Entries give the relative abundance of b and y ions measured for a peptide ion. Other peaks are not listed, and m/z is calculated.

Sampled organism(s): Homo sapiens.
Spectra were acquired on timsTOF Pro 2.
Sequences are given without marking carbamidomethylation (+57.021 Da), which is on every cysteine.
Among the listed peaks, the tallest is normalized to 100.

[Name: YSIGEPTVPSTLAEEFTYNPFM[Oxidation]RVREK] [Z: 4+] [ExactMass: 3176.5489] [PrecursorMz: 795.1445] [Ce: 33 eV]
mz:421.21; int:48; ann:b4
mz:550.25; int:60; ann:b5
mz:678.35; int:61; ann:y10++
mz:728.87; int:26; ann:y11++
mz:748.35; int:15; ann:b7
mz:802.41; int:63; ann:y12++
mz:847.42; int:100; ann:b8
mz:866.93; int:66; ann:y13++
mz:931.45; int:47; ann:y14++
mz:944.47; int:83; ann:b9
mz:966.97; int:67; ann:y15++
mz:1023.51; int:69; ann:y16++
mz:1031.50; int:47; ann:b10
mz:1074.03; int:93; ann:y17++
mz:1117.55; int:85; ann:y18++
mz:1132.55; int:89; ann:b11
mz:1166.08; int:49; ann:y19++
mz:1245.64; int:21; ann:b12
mz:1314.66; int:63; ann:y22++
mz:1316.67; int:19; ann:b13
//

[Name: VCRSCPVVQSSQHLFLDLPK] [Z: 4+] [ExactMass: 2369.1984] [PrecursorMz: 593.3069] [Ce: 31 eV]
mz:244.17; int:40; ann:y2
mz:332.14; int:28; ann:b5++
mz:357.25; int:7; ann:y3
mz:380.67; int:38; ann:b6++
mz:416.21; int:28; ann:b3
mz:430.20; int:16; ann:b7++
mz:472.28; int:23; ann:y4
mz:491.79; int:29; ann:y8++
mz:503.24; int:26; ann:b4
mz:585.36; int:30; ann:y5
mz:599.33; int:43; ann:y10++
mz:642.85; int:25; ann:y11++
mz:663.27; int:69; ann:b5
mz:706.88; int:29; ann:y12++
mz:732.43; int:20; ann:y6
mz:756.41; int:100; ann:y13++
mz:760.32; int:22; ann:b6
mz:805.95; int:34; ann:y14++
mz:845.51; int:12; ann:y7
mz:854.48; int:18; ann:y15++
mz:859.39; int:26; ann:b7
mz:958.46; int:13; ann:b8
mz:982.57; int:16; ann:y8
mz:1110.63; int:11; ann:y9
mz:1197.66; int:16; ann:y10
mz:1284.69; int:18; ann:y11
//

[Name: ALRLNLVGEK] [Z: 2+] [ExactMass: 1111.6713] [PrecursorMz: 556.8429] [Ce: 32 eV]
mz:276.16; int:61; ann:y2
mz:333.18; int:50; ann:y3
mz:341.23; int:52; ann:b3
mz:432.25; int:41; ann:y4
mz:545.33; int:53; ann:y5
mz:568.36; int:92; ann:b5
mz:681.44; int:81; ann:b6
mz:772.46; int:36; ann:y7
mz:780.51; int:100; ann:b7
mz:837.53; int:52; ann:b8
mz:966.57; int:41; ann:b9
//

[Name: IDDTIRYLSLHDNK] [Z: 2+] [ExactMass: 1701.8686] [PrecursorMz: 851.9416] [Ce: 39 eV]
mz:261.16; int:83; ann:y2
mz:376.18; int:52; ann:y3
mz:513.24; int:85; ann:y4
mz:626.33; int:35; ann:y5
mz:714.38; int:55; ann:b6
mz:989.51; int:38; ann:y8
mz:990.53; int:100; ann:b8
mz:1190.64; int:77; ann:b10
mz:1327.70; int:61; ann:b11
//

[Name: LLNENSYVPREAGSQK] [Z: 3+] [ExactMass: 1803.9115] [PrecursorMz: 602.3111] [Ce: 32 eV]
mz:419.22; int:26; ann:y4
mz:436.73; int:87; ann:y8++
mz:470.26; int:27; ann:b4
mz:486.27; int:22; ann:y9++
mz:567.80; int:35; ann:y10++
mz:611.31; int:24; ann:y11++
mz:619.30; int:21; ann:y6
mz:668.34; int:27; ann:y12++
mz:732.86; int:36; ann:y13++
mz:789.88; int:100; ann:y14++
mz:846.42; int:48; ann:y15++
mz:872.46; int:51; ann:y8
mz:933.47; int:5; ann:b8
mz:971.53; int:26; ann:y9
mz:1134.59; int:16; ann:y10
mz:1221.62; int:19; ann:y11
mz:1335.67; int:13; ann:y12
//

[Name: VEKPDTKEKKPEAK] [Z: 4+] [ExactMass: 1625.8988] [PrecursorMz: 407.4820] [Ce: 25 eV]
mz:444.25; int:99; ann:y4
mz:529.81; int:70; ann:y9++
mz:569.29; int:71; ann:b5
mz:572.34; int:52; ann:y5
mz:587.33; int:100; ann:y10++
mz:635.85; int:80; ann:y11++
mz:700.44; int:50; ann:y6
mz:829.48; int:27; ann:y7
mz:1055.57; int:37; ann:b9
mz:1173.65; int:63; ann:y10
//

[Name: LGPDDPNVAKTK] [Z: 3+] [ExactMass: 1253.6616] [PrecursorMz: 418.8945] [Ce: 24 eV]
mz:376.26; int:40; ann:y3
mz:379.23; int:60; ann:y7++
mz:436.75; int:42; ann:y8++
mz:447.29; int:51; ann:y4
mz:494.26; int:44; ann:y9++
mz:498.22; int:35; ann:b5
mz:542.79; int:100; ann:y10++
mz:546.36; int:22; ann:y5
mz:571.30; int:52; ann:y11++
mz:660.40; int:22; ann:y6
mz:709.32; int:10; ann:b7
mz:757.46; int:50; ann:y7
mz:808.38; int:11; ann:b8
mz:872.48; int:8; ann:y8
mz:987.51; int:30; ann:y9
//

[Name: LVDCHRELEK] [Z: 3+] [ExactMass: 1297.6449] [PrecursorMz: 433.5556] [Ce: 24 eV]
mz:276.16; int:47; ann:y2
mz:389.24; int:29; ann:y3
mz:406.22; int:79; ann:y6++
mz:455.71; int:65; ann:b7++
mz:486.24; int:52; ann:y7++
mz:512.26; int:51; ann:b8++
mz:518.28; int:54; ann:y4
mz:543.75; int:100; ann:y8++
mz:593.29; int:87; ann:y9++
mz:674.38; int:39; ann:y5
mz:811.44; int:40; ann:y6
mz:910.42; int:54; ann:b7
//

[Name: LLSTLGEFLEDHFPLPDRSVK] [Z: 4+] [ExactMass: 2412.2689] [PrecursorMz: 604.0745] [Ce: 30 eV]
mz:314.21; int:83; ann:b3
mz:415.26; int:62; ann:b4
mz:456.27; int:83; ann:y8++
mz:604.34; int:54; ann:y5
mz:701.39; int:90; ann:y6
mz:714.40; int:73; ann:b7
mz:720.37; int:57; ann:y12++
mz:776.91; int:86; ann:y13++
mz:850.44; int:73; ann:y14++
mz:911.53; int:59; ann:y8
mz:914.97; int:86; ann:y15++
mz:943.48; int:100; ann:y16++
mz:974.56; int:7; ann:b9
mz:1000.02; int:81; ann:y17++
mz:1084.55; int:72; ann:b19++
mz:1195.66; int:56; ann:y10
//